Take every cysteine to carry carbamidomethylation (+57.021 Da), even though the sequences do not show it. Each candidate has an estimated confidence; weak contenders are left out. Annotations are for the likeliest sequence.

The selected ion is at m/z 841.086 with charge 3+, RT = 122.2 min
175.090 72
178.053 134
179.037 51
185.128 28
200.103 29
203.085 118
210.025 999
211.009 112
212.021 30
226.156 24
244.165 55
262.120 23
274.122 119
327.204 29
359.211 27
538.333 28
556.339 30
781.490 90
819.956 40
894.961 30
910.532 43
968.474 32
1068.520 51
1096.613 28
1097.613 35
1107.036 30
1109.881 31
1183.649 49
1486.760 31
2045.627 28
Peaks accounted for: b3 (274.122) | b2 (203.085) | y7 (781.490) | a2 (175.090) | y2 (244.165) | y10 (1183.649) | y8 (910.532) | y9 13C (1097.613) | y5 (556.339) | y9 (1096.613) | int. PKLQA (538.333) | y2-H2O (226.156)
Candidates:
#1 AMALAEFNSTSNTSWEPKLQAPK (0.90)
Theoretical neutral mass: 2520.2319 Da
Matched intensity: 28%
Backbone bonds with an ion: 8 of 22
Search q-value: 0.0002
Residues whose order the peaks leave open: A1-M2, L4-T13, P17-K18, L19-A21, P22-K23

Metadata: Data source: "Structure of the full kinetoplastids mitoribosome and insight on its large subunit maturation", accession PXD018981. The study covers Leishmania tarentolae and Trypanosoma cruzi cruzi. Protease for the digest: trypsin. The spectra were recorded on Q Exactive.